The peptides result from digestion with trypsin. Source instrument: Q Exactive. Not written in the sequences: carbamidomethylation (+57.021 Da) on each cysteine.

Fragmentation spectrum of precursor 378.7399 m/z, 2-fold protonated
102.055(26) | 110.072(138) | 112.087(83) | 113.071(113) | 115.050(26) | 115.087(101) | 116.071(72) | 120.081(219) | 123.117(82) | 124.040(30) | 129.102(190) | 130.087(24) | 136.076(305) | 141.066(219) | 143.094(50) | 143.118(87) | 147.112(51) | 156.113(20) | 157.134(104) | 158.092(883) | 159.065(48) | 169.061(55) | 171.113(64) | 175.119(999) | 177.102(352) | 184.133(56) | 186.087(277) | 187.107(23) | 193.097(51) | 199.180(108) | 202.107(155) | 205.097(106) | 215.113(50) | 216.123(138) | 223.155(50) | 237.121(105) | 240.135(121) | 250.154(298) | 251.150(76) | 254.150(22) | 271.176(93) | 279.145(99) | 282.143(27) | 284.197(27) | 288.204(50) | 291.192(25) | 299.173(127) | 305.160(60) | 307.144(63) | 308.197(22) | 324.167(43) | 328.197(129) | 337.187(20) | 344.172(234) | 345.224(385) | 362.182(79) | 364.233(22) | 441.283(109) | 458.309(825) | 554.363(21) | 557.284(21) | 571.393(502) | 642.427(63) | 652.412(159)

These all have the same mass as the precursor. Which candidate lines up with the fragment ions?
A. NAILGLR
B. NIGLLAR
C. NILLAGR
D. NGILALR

Answer: A
b and y ions with a match: 8 for A, 2 for B, 2 for C and 3 for D.

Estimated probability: 0.99
Peaks accounted for:
175.119	y1
158.092	a2
458.309	y4
571.393	y5
345.224	y3
186.087	b2
328.197	y3-NH3
299.173	b3
441.283	y4-NH3
271.176	a3
143.118	int. LG-CO
112.087	imm(R-NH3)
171.113	int. LG
642.427	y6
169.061	b2-NH3
288.204	y2
282.143	b3-NH3
284.197	int. ILG
554.363	y5-NH3